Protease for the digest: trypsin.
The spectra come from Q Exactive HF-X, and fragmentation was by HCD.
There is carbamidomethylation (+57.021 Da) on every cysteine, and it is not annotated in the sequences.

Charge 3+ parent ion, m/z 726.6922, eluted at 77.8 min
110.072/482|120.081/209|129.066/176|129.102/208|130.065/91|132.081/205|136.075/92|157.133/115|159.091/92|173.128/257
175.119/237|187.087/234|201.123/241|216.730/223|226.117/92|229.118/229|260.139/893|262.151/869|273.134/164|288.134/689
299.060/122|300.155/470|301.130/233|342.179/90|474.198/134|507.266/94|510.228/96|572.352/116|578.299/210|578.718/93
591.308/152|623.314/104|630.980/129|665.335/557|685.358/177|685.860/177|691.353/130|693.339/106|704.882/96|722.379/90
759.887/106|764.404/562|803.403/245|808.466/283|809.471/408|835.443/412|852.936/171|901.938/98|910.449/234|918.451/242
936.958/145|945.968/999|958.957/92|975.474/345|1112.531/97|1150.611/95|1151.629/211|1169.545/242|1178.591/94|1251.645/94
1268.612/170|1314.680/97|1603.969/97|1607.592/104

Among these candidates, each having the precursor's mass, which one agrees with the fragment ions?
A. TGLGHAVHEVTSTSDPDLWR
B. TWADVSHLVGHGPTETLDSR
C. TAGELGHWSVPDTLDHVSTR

The peptide is TWADVSHLVGHGPTETLDSR (B). b and y ions with a match: 1 for A, 17 for B and 2 for C.

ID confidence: 0.99
Interpreted peaks:
- y1, 175.119
- y2, 262.151
- y5, 591.308
- y8, 918.451
- y9, 975.474
- y10, 1112.531
- y11, 1169.545
- y12, 1268.612
- y13++, 691.353
- y14++, 759.887
- y15++, 803.403
- y16++, 852.936
- y18++, 945.968
- y18+++, 630.980
- b2, 288.134
- b4, 474.198
- b8, 910.449
- b18++, 958.957
- y17-NH3++, 901.938
- y18-H2O++, 936.958
- a2, 260.139
- LD-CO internal, 201.123
- LD internal, 229.118
- imm(H), 110.072
- imm(W), 159.091